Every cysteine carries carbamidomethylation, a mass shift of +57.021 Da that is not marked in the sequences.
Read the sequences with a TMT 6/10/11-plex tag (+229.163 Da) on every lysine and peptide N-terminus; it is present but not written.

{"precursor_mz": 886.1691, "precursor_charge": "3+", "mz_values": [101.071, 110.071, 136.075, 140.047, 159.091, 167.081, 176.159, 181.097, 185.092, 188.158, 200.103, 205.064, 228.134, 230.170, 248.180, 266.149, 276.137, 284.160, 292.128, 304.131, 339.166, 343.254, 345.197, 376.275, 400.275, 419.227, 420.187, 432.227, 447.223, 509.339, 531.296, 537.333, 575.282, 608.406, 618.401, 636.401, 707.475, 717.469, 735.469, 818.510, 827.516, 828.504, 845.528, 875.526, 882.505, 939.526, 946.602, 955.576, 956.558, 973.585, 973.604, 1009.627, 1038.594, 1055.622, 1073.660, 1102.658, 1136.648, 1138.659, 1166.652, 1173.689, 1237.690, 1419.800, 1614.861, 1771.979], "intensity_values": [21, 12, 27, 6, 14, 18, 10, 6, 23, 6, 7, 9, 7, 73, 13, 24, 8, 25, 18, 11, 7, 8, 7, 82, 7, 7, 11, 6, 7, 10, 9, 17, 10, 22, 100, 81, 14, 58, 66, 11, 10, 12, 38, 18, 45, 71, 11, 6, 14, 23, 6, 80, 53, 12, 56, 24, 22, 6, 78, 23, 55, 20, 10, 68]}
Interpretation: LGHVVM[+15.9949]GVQAPSVYQQVIEK, probability 99%
PTMs: oxidation on M6; Monoisotopic mass: 2655.4824 Da; Precursor error: +1.2 ppm; Share of listed intensity explained: 79%; From protein: Eukaryotic translation initiation factor 3 subunit E (v1g163572, A7RWP6); Protein's organism: Nematostella vectensis; Precursor neutral mass: 2655.485 Da
Annotation: 101.071 = imm. Q; 110.071 = imm. H; 136.075 = imm. Y; 167.081 = int(PS-H2O); 185.092 = int(PS); 200.103 = int(QA); 205.064 = int(M[+15.9949]G); 228.134 = int(VQ); 230.170 = whole tag; 266.149 = int(PSV-H2O); 284.160 = int(PSV); 292.128 = int(YQ); 304.131 = int(VM[+15.9949]G); 343.254 = b1; 376.275 = y1; 400.275 = b2; 420.187 = int(YQQ); 447.223 = int(PSVY); 509.339 = a3; 537.333 = b3; 575.282 = int(PSVYQ); 608.406 = a4; 618.401 = y3; 636.401 = b4; 707.475 = a5; 717.469 = y4; 735.469 = b5; 818.510 = b6-CH4SO; 827.516 = y5-H2O; 828.504 = y5-NH3; 845.528 = y5; 875.526 = b7-CH4SO; 882.505 = b6; 939.526 = b7; 955.576 = y6-H2O; 956.558 = y6-NH3; 973.585 = y6; 1038.594 = b8; 1102.658 = b9-CH4SO; 1136.648 = y7; 1138.659 = a9; 1166.652 = b9; 1173.689 = b10-CH4SO; 1237.690 = b10; 1419.800 = y10

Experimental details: The sample analysed here came from Nematostella vectensis. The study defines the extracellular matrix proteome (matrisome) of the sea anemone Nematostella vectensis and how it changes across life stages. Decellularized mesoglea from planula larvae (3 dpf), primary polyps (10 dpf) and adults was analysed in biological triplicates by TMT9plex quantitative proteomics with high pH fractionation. Sample details: material: decellularized mesoglea (extracellular matrix). The peptides result from digestion with trypsin. The mass spectrometer used for acquisition was Q Exactive.